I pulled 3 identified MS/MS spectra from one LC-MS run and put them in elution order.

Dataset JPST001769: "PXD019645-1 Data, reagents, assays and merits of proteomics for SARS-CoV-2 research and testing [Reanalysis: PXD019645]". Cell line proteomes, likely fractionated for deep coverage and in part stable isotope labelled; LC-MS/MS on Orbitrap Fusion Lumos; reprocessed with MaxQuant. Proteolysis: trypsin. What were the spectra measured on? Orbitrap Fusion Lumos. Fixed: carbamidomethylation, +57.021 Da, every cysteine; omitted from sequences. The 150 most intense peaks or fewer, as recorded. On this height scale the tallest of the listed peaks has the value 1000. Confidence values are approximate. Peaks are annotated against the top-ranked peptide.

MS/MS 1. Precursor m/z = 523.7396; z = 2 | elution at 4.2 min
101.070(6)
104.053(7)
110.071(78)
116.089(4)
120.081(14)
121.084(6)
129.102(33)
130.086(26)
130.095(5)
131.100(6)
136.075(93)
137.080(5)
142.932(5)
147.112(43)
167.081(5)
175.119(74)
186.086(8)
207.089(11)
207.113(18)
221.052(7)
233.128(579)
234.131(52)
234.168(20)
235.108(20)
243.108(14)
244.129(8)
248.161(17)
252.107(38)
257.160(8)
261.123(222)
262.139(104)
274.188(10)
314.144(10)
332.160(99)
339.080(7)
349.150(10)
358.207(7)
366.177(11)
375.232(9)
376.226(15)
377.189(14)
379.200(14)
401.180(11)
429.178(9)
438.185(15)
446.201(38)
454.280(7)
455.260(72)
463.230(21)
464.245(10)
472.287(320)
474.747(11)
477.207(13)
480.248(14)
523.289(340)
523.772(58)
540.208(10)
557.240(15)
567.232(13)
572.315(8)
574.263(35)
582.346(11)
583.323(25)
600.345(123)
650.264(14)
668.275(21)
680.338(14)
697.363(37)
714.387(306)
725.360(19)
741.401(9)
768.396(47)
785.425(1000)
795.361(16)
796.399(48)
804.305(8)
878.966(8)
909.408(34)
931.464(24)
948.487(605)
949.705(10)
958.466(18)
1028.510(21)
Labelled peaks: 147.112 [y1+], 248.161 [y2+], 379.200 [y3+], 480.248 [y4+], 795.361 [y6+], 909.408 [y7+], 252.107 [b2+], 438.185 [b3+], 567.232 [b4+], 668.275 [b5+], 129.102 [y1-H2O+], 130.086 [y1-NH3+], 446.201 [y7-H2O++], 650.264 [b5-H2O+], 104.053 [imm(M)], 110.071 [imm(H)]
Best match: HNWETMTK
How sure: 90%
Runners-up: -
Modified residues: none
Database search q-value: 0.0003

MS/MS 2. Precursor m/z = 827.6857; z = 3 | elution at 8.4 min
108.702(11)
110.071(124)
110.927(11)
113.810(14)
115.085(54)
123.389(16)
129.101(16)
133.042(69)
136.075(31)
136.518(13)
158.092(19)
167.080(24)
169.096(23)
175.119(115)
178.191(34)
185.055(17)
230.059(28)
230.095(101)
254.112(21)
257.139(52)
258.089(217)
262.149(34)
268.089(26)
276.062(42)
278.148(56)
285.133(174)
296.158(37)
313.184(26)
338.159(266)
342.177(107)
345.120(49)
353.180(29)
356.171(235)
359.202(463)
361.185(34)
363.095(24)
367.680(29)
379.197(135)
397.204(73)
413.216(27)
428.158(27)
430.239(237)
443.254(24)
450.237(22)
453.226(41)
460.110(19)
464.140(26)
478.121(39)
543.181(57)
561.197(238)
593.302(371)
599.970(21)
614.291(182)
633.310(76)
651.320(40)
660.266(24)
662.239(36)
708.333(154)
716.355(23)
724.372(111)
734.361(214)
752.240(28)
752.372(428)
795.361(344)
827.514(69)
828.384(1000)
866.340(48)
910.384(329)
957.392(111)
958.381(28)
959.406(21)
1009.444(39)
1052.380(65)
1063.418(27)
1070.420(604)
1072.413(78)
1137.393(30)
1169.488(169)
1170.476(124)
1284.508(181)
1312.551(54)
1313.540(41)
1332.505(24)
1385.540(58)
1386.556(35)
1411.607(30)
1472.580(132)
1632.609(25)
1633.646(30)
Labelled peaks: 175.119 [y1+], 262.149 [y2+], 359.202 [y3+], 430.239 [y4+], 593.302 [y5+], 708.333 [y6+], 795.361 [y7+], 910.384 [y8+], 1070.420 [y9+], 1169.488 [y10+], 1284.508 [y11+], 1385.540 [y12+], 1472.580 [y13+], 1632.609 [y14+], 1063.418 [y19++], 285.133 [b2+], 356.171 [b3+], 453.226 [b4+], 651.320 [b6+], 752.372 [b7+], 1009.444 [b9+], 1312.551 [b12+], 1411.607 [b13+], 158.092 [y1-NH3+], 342.177 [y3-NH3+], 413.216 [y4-NH3+], 957.392 [y17-H2O++], 338.159 [b3-H2O+], 633.310 [b6-H2O+], 734.361 [b7-H2O+], 367.680 [b7-H2O++], 257.139 [a2+], 724.372 [a7+], 169.096 [AP internal], 230.095 [PC-CO internal], 258.089 [PC internal], 276.062 [CD internal], 278.148 [PPT-H2O internal], 296.158 [PPT internal], 345.120 [PCS internal], 363.095 [CDS internal], 397.204 [PPTT internal], 464.140 [CSTD internal], 478.121 [CDSD internal], 561.197 [PCSTD internal], 660.266 [PCSTDV internal], 110.071 [imm(H)], 133.042 [imm(C(cam))], 136.075 [imm(Y)]
Best match: HFAPPTTPCSTDVCDSDYAPSR
How sure: 99%
Runners-up: -
Modified residues: only the fixed ones
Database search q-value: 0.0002

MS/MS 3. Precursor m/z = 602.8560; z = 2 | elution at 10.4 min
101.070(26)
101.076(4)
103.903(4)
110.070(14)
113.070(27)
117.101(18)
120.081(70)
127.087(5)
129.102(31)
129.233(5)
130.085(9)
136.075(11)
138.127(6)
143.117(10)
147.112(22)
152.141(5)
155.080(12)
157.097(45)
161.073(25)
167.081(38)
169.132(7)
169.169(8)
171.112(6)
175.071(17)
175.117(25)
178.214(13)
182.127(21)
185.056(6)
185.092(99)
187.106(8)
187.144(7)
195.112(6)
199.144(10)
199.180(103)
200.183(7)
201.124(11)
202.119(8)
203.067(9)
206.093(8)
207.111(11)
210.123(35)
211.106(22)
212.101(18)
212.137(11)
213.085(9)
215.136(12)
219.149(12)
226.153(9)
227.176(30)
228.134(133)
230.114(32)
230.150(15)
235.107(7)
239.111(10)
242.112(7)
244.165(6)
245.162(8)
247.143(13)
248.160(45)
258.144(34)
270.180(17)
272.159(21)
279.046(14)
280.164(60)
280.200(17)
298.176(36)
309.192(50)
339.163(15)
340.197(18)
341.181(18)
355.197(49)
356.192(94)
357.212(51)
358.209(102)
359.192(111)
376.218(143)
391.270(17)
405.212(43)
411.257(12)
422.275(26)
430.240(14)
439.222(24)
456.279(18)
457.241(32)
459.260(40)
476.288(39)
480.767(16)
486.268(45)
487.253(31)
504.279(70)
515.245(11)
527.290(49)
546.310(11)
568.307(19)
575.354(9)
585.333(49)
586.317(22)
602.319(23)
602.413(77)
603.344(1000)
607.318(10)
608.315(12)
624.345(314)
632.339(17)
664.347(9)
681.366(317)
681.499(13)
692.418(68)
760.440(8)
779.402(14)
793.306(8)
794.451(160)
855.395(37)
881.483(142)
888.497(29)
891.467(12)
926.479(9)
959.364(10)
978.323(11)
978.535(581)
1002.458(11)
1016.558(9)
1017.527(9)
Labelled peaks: 175.117 [y1+], 430.240 [y4+], 527.290 [y5+], 624.345 [y6+], 681.366 [y7+], 341.181 [y7++], 794.451 [y8+], 881.483 [y9+], 978.535 [y10+], 546.310 [y11++], 227.176 [b2+], 411.257 [b4+], 356.192 [y3-NH3+], 607.318 [y6-NH3+], 664.347 [y7-NH3+], 480.767 [y10-H2O++], 199.180 [a2+], 127.087 [GP-CO internal], 143.117 [LG-CO internal], 155.080 [GP internal], 157.097 [PS-CO internal], 167.081 [PS-H2O internal], 171.112 [LG internal], 185.092 [PS internal], 195.112 [PP internal], 201.124 [SL internal], 258.144 [SLG internal], 280.164 [LPS-H2O internal], 298.176 [LPS internal], 355.197 [PSLG internal], 200.183 [a2+ isotope]
Best match: LLPSLGPPGPTR
How sure: 99%
Runners-up: -
Modified residues: none
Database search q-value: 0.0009